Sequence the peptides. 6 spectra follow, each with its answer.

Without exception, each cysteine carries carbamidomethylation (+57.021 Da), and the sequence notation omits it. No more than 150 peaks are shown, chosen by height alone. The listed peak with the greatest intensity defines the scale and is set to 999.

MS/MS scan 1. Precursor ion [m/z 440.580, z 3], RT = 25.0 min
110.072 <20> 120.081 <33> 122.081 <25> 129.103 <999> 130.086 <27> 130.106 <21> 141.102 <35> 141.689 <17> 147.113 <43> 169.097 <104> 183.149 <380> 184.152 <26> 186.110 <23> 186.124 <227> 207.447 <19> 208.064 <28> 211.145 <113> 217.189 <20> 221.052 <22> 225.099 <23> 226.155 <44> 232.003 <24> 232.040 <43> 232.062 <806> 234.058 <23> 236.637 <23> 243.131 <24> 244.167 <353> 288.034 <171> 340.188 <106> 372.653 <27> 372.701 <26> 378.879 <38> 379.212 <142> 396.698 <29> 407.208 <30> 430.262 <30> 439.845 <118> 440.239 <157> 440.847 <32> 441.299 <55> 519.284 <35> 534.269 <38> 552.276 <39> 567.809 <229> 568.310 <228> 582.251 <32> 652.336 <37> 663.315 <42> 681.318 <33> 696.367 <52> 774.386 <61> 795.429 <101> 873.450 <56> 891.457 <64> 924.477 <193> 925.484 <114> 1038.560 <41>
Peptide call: GKPIEVEHSVPK
How sure: 0.90
Alternative assignments: none
Calculated monoisotopic mass: 1318.7245 Da | Explained intensity: 51% | Source protein: Insulin-like growth factor 2 mRNA-binding protein 3 (IGF2BP3, O00425) | Measured neutral mass: 1318.718 Da | Stretches of unproven order: G1-K2, E7-H8, S9-V10
Matched peaks: 110.072 = imm H, 129.103 = y1-H2O, 130.086 = y1-NH3, 130.106 = y1-H2O M+1, 147.113 = y1, 169.097 = b2-NH3, 186.124 = b2, 226.155 = y2-H2O, 244.167 = y2, 340.188 = int(PIE), 378.879 = y10^3+, 430.262 = y4, 519.284 = y9^2+, 567.809 = y10^2+, 568.310 = y10^2+ M+1, 696.367 = y6, 795.429 = y7, 873.450 = b8-NH3, 924.477 = y8, 925.484 = y8 M+1

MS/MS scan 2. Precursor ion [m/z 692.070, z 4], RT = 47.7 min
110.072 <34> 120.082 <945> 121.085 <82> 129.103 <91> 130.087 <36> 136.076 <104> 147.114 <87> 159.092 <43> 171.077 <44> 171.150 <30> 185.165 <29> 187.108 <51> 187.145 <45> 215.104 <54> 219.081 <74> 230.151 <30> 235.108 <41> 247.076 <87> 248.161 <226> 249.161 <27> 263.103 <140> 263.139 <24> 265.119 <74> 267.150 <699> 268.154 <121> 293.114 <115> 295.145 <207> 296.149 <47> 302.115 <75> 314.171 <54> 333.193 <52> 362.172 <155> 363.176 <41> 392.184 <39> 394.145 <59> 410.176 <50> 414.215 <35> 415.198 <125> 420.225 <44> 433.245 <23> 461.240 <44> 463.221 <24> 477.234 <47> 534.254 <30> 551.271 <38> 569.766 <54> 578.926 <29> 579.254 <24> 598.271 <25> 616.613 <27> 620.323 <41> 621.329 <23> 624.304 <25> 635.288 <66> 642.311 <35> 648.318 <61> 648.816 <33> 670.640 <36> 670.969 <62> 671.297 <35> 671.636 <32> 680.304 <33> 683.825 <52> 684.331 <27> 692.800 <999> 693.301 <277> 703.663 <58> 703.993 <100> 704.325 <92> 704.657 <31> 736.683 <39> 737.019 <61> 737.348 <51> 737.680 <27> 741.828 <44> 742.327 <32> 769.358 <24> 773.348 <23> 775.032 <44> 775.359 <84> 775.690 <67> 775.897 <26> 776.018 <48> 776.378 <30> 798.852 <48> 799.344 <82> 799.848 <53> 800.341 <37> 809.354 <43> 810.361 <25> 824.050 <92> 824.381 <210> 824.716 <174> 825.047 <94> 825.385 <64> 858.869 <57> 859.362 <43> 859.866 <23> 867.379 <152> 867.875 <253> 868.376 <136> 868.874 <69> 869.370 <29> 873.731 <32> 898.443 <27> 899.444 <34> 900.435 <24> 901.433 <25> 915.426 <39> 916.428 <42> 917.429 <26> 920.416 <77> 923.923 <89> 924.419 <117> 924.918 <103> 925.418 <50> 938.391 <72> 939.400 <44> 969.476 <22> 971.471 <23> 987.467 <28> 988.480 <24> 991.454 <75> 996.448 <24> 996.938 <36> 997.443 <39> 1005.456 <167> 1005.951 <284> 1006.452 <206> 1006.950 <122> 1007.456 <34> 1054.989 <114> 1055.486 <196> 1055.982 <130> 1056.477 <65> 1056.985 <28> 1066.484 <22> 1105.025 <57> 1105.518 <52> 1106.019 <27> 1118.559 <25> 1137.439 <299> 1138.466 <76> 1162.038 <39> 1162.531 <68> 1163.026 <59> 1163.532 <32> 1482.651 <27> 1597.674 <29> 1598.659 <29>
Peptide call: FFFDVVYIHN(deam)GTEEKEEEMSWK
How sure: 0.98
Alternative assignments: none
Calculated monoisotopic mass: 2764.2367 Da | Explained intensity: 62% | Source protein: BRISC and BRCA1-A complex member 1 (BABAM1, Q9NWV8) | Measured neutral mass: 2764.251 Da | Stretches of unproven order: G11-E13
Matched peaks: 110.072 = imm H, 120.082 = imm F, 121.085 = imm F M+1, 129.103 = y1-H2O, 130.087 = y1-NH3, 136.076 = imm Y, 147.114 = y1, 159.092 = imm W, 187.108 = int(DV-CO), 215.104 = int(DV), 219.081 = int(MS), 235.108 = int(FD-CO), 263.103 = int(FD), 263.139 = int(VY), 267.150 = a2, 268.154 = a2 M+1, 295.145 = b2, 296.149 = b2 M+1, 314.171 = int(DVV), 333.193 = y2, 362.172 = int(FDV), 363.176 = int(FDV) M+1, 410.176 = int(FFD), 414.215 = a3, 420.225 = y3, 461.240 = int(FDVV), 477.234 = int(DVVY), 551.271 = y4, 578.926 = y14^3+, 598.271 = y9^2+, 616.613 = y15^3+, 642.311 = b10^2+, 670.969 = y16^3+, 671.297 = y16^3+ M+1, 671.636 = y16^3+ M+2, 680.304 = y5, 703.993 = y17^3+, 704.325 = y17^3+ M+1, 704.657 = y17^3+ M+2, 737.019 = y18^3+, 737.348 = y18^3+ M+1, 737.680 = y18^3+ M+2, 741.828 = y12^2+, 742.327 = y12^2+ M+1, 775.359 = y19^3+, 775.690 = y19^3+ M+1, 776.018 = y19^3+ M+2, 799.344 = y13^2+, 799.848 = y13^2+ M+1, 809.354 = y6, 810.361 = y6 M+1, 824.381 = y20^3+, 824.716 = y20^3+ M+1, 825.047 = y20^3+ M+2, 825.385 = y20^3+ M+3, 858.869 = y14-H2O^2+, 867.875 = y14^2+, 868.376 = y14^2+ M+1, 868.874 = y14^2+ M+2, 869.370 = y14^2+ M+3, 873.731 = b21^3+, 900.435 = b7-H2O, 901.433 = b7-H2O M+1, 915.426 = y15-H2O^2+, 924.419 = y15^2+, 924.918 = y15^2+ M+1, 925.418 = y15^2+ M+2, 938.391 = y7, 939.400 = y7 M+1, 996.938 = y16-H2O^2+, 997.443 = y16-H2O^2+ M+1, 1005.951 = y16^2+, 1006.452 = y16^2+ M+1, 1006.950 = y16^2+ M+2, 1007.456 = y16^2+ M+3, 1055.486 = y17^2+, 1055.982 = y17^2+ M+1, 1056.477 = y17^2+ M+2, 1056.985 = y17^2+ M+3, 1066.484 = y8, 1105.025 = y18^2+, 1105.518 = y18^2+ M+1, 1106.019 = y18^2+ M+2, 1162.531 = y19^2+, 1163.026 = y19^2+ M+1, 1163.532 = y19^2+ M+2, 1482.651 = y12, 1597.674 = y13

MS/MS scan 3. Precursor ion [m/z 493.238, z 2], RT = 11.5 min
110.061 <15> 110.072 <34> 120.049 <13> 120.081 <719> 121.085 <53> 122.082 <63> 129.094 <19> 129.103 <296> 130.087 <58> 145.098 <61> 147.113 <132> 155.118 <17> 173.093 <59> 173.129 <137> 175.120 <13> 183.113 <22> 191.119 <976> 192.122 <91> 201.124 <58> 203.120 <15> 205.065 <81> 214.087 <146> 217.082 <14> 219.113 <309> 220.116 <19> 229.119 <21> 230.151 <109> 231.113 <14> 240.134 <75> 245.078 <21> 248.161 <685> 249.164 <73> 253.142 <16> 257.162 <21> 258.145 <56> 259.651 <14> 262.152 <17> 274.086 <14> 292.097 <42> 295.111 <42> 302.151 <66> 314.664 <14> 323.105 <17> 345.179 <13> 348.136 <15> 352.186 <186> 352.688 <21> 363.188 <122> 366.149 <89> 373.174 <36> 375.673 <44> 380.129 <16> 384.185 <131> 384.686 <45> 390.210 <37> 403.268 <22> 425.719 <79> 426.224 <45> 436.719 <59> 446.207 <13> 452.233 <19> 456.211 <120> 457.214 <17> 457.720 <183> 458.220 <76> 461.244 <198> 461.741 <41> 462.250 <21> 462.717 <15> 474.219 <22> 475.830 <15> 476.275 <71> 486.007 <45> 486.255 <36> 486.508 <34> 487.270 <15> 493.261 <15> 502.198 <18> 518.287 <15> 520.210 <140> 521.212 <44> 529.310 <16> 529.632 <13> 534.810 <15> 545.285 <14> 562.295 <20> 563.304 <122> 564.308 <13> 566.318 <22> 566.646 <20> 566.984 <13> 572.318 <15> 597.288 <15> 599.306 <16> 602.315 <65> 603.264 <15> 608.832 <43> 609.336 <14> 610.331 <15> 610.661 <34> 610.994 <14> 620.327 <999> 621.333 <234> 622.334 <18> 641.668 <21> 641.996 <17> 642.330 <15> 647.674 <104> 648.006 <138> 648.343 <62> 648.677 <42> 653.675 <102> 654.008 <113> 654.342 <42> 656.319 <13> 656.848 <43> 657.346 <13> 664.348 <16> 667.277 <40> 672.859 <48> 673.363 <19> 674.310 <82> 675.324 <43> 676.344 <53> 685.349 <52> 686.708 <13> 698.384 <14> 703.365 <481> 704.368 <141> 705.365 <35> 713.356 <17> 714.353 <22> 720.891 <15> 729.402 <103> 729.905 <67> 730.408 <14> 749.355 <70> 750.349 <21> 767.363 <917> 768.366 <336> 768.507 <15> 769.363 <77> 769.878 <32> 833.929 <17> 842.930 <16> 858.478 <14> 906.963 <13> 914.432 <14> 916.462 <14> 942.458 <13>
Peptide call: AFM(ox)GSLDTK
How sure: 0.99
Alternative assignments: none
Calculated monoisotopic mass: 984.4586 Da | Explained intensity: 72% | Source protein: BRISC and BRCA1-A complex member 1 (BABAM1, Q9NWV8) | Measured neutral mass: 984.461 Da | Stretches of unproven order: none
Matched peaks: 120.081 = imm F, 121.085 = imm F M+1, 129.103 = y1-H2O, 130.087 = y1-NH3, 147.113 = y1, 173.129 = int(SL-CO), 183.113 = int(SL-H2O), 191.119 = a2, 192.122 = a2 M+1, 201.124 = int(SL), 205.065 = int(M(ox)G), 217.082 = int(DT), 219.113 = b2, 220.116 = b2 M+1, 229.119 = int(LD), 230.151 = y2-H2O, 240.134 = int(GSL-H2O), 248.161 = y2, 249.164 = y2 M+1, 258.145 = int(GSL), 274.086 = int(M(ox)GS-H2O), 292.097 = int(M(ox)GS), 295.111 = int(FM(ox)), 302.151 = y6-NH3^2+, 345.179 = y3-H2O, 348.136 = b3-H2O, 352.186 = y7-CH4SO^2+, 352.688 = y7-CH4SO^2+ M+1, 363.188 = y3, 366.149 = b3, 373.174 = int(GSLD), 375.673 = y7-NH3^2+, 384.185 = y7^2+, 384.686 = y7^2+ M+1, 425.719 = y8-CH4SO^2+, 426.224 = y8-CH4SO^2+ M+1, 446.207 = b5-CH4SO, 457.720 = y8^2+, 458.220 = y8^2+ M+1, 476.275 = y4, 563.304 = y5, 564.308 = y5 M+1, 602.315 = y6-H2O, 620.327 = y6, 621.333 = y6 M+1, 622.334 = y6 M+2, 703.365 = y7-CH4SO, 704.368 = y7-CH4SO M+1, 705.365 = y7-CH4SO M+2, 749.355 = y7-H2O, 767.363 = y7, 768.366 = y7 M+1, 769.363 = y7 M+2, 914.432 = y8

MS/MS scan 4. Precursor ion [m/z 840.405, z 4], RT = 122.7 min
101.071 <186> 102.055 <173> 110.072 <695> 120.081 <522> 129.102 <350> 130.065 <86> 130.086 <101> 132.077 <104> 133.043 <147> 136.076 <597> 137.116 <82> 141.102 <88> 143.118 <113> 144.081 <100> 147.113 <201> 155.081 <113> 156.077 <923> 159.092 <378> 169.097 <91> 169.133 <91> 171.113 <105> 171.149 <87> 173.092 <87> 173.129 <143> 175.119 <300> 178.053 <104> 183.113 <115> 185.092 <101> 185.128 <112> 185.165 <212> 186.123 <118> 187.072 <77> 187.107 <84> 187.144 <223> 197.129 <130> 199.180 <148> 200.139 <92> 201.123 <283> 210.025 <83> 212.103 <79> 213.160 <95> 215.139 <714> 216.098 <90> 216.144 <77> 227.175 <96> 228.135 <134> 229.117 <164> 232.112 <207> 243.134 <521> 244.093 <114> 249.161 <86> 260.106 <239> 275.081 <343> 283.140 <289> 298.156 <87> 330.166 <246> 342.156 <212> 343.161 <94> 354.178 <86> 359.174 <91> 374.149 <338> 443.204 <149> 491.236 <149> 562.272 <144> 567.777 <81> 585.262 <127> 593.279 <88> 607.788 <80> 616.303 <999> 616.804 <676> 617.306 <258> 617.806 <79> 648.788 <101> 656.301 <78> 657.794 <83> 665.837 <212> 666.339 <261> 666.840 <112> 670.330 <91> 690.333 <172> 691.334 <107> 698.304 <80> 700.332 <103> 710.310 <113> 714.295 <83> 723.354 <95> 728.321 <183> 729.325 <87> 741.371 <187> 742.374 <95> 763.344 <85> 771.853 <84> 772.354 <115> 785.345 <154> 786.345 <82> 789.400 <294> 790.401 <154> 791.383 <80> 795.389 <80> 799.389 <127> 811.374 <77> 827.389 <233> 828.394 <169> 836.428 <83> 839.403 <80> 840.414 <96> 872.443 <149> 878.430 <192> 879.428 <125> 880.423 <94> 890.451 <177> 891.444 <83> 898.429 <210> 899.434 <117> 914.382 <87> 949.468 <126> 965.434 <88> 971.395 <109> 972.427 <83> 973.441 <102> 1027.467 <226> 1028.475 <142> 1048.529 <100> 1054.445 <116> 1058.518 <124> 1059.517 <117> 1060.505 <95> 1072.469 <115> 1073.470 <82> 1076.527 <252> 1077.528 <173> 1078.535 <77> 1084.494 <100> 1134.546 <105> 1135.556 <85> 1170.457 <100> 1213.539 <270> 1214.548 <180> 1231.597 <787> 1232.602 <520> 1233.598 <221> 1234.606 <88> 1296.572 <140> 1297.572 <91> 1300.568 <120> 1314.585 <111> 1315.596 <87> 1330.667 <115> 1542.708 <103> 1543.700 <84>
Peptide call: IESSSSHVAEGETLDLNCVVPGQAHAQVTWH
How sure: 0.99
Alternative assignments: none
Calculated monoisotopic mass: 3357.5684 Da | Explained intensity: 65% | Source protein: Basement membrane-specific heparan sulfate proteoglycan core protein (HSPG2, P98160) | Measured neutral mass: 3357.591 Da | Stretches of unproven order: I1-E2, S4-H7, L14-D15, L16-N17, G22-Q23, Q27-V28
Matched peaks: 101.071 = imm Q, 102.055 = imm E, 110.072 = imm H, 133.043 = imm C(cam), 143.118 = int(VA-CO), 155.081 = int(PG), 156.077 = y1, 159.092 = imm W, 169.133 = int(VP-CO), 171.113 = int(VA), 173.129 = int(VT-CO), 183.113 = int(VT-H2O), 187.072 = int(EG), 197.129 = int(VP), 200.139 = int(LN-CO), 201.123 = int(VT), 215.139 = a2, 216.144 = a2 M+1, 228.135 = int(LN), 229.117 = int(LD), 232.112 = int(CV-CO), 243.134 = b2, 260.106 = int(CV), 275.081 = int(NC), 283.140 = int(PGQ), 330.166 = b3, 342.156 = y2, 343.161 = int(DLN), 354.178 = int(PGQA), 359.174 = int(CVV), 374.149 = int(NCV), 443.204 = y3, 491.236 = int(PGQAH), 562.272 = int(PGQAHA), 567.777 = y10^2+, 607.788 = y11-NH3^2+, 616.303 = y11^2+, 616.804 = y11^2+ M+1, 617.306 = y11^2+ M+2, 617.806 = y11^2+ M+3, 648.788 = b13-H2O^2+, 657.794 = b13^2+, 665.837 = y12^2+, 666.339 = y12^2+ M+1, 666.840 = y12^2+ M+2, 670.330 = y5, 700.332 = a7, 710.310 = b7-H2O, 723.354 = y6-H2O, 728.321 = b7, 729.325 = b7 M+1, 741.371 = y6, 742.374 = y6 M+1, 771.853 = b15^2+, 772.354 = b15^2+ M+1, 795.389 = y14^2+, 827.389 = b8, 828.394 = b8 M+1, 878.430 = y7, 879.428 = y7 M+1, 898.429 = b9, 899.434 = b9 M+1, 949.468 = y8, 965.434 = b18^2+, 1027.467 = b10, 1028.475 = b10 M+1, 1060.505 = y9-NH3, 1084.494 = b11, 1134.546 = y10, 1135.556 = y10 M+1, 1213.539 = b12, 1214.548 = b12 M+1, 1231.597 = y11, 1232.602 = y11 M+1, 1233.598 = y11 M+2, 1234.606 = y11 M+3, 1296.572 = b13-H2O, 1297.572 = b13-H2O M+1, 1314.585 = b13, 1315.596 = b13 M+1, 1330.667 = y12, 1542.708 = b15, 1543.700 = b15 M+1

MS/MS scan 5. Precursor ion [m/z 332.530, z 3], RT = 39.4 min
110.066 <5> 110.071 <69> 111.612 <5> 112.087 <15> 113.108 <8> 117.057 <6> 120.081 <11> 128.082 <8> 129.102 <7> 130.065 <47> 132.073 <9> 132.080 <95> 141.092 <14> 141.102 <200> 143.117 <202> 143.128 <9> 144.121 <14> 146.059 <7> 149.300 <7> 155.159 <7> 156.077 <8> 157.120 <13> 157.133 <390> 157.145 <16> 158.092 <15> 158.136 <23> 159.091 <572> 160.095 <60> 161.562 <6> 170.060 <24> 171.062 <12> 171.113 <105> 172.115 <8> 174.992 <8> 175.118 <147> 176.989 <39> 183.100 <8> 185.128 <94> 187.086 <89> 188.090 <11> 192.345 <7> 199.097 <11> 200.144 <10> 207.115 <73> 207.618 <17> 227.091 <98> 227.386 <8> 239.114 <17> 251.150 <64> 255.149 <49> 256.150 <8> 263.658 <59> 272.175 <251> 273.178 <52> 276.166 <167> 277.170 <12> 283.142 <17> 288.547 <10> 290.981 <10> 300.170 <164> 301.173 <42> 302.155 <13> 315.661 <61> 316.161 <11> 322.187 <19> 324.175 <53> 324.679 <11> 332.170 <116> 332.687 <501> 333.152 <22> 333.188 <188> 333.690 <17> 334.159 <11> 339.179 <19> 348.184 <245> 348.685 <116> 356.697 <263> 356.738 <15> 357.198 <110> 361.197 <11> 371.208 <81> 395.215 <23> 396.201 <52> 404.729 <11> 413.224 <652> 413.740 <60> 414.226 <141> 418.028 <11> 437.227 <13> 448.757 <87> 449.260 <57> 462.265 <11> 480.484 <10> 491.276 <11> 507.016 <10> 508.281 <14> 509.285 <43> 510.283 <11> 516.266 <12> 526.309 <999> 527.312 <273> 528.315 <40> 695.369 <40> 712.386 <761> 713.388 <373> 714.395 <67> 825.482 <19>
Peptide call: VALWLHTR
How sure: 0.99
Alternative assignments: none
Calculated monoisotopic mass: 994.5712 Da | Explained intensity: 76% | Source protein: DNA-binding protein REPIN1 (REPIN1, Q9BWE0) | Measured neutral mass: 994.568 Da | Stretches of unproven order: none
Matched peaks: 110.071 = imm H, 112.087 = imm R-NH3, 143.117 = a2, 144.121 = a2 M+1, 157.133 = int(AL-CO), 158.092 = y1-NH3, 158.136 = int(AL-CO) M+1, 159.091 = imm W, 160.095 = imm W M+1, 171.113 = b2, 172.115 = b2 M+1, 175.118 = y1, 185.128 = int(AL), 207.115 = y3^2+, 207.618 = y3^2+ M+1, 239.114 = int(HT), 251.150 = int(LH), 263.658 = y4^2+, 272.175 = int(LW-CO), 273.178 = int(LW-CO) M+1, 276.166 = y2, 277.170 = y2 M+1, 300.170 = int(LW), 301.173 = int(LW) M+1, 348.184 = y5-NH3^2+, 348.685 = y5-NH3^2+ M+1, 356.697 = y5^2+, 357.198 = y5^2+ M+1, 371.208 = int(ALW), 395.215 = y3-H2O, 396.201 = y3-NH3, 404.729 = y6-NH3^2+, 413.224 = y3, 414.226 = y3 M+1, 437.227 = int(WLH), 448.757 = y7^2+, 449.260 = y7^2+ M+1, 509.285 = y4-NH3, 526.309 = y4, 527.312 = y4 M+1, 528.315 = y4 M+2, 712.386 = y5, 713.388 = y5 M+1, 714.395 = y5 M+2

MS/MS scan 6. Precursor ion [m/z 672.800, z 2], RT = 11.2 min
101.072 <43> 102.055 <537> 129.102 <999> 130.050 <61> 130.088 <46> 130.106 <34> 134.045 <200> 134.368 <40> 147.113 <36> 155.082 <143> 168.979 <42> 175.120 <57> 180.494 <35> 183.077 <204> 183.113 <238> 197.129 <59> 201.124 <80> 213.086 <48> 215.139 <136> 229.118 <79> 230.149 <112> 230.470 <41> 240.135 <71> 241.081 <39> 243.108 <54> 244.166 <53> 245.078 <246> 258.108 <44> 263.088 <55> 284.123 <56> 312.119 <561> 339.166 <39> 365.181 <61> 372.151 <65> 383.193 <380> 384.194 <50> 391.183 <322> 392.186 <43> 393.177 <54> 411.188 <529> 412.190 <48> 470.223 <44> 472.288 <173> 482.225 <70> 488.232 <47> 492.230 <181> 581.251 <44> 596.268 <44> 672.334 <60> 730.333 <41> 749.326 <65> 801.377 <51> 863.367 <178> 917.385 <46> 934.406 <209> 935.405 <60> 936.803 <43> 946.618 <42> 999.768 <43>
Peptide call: (pyro)-QAEVANQETKED
How sure: 0.99
Alternative assignments: none
Calculated monoisotopic mass: 1343.5841 Da | Explained intensity: 64% | Source protein: Non-histone chromosomal protein HMG-14 (HMGN1, P05114) | Measured neutral mass: 1343.585 Da | Stretches of unproven order: Q1-A2, Q7-E8
Matched peaks: 101.072 = imm Q, 102.055 = imm E, 134.045 = y1, 155.082 = a2, 183.077 = b2, 201.124 = int(EV-CO), 229.118 = int(EV), 230.149 = int(TK), 243.108 = int(NQ), 245.078 = y2-H2O, 258.108 = int(QE), 263.088 = y2, 284.123 = a3, 312.119 = b3, 372.151 = int(NQE), 383.193 = a4, 384.194 = a4 M+1, 391.183 = y3, 392.186 = y3 M+1, 393.177 = b4-H2O, 411.188 = b4, 412.190 = b4 M+1, 482.225 = b5, 488.232 = int(ETKE), 492.230 = y4, 596.268 = b6, 749.326 = y6, 863.367 = y7, 917.385 = y8-NH3, 934.406 = y8, 935.405 = y8 M+1

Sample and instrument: The sample comes from Homo sapiens. Note that fragmentation was by HCD.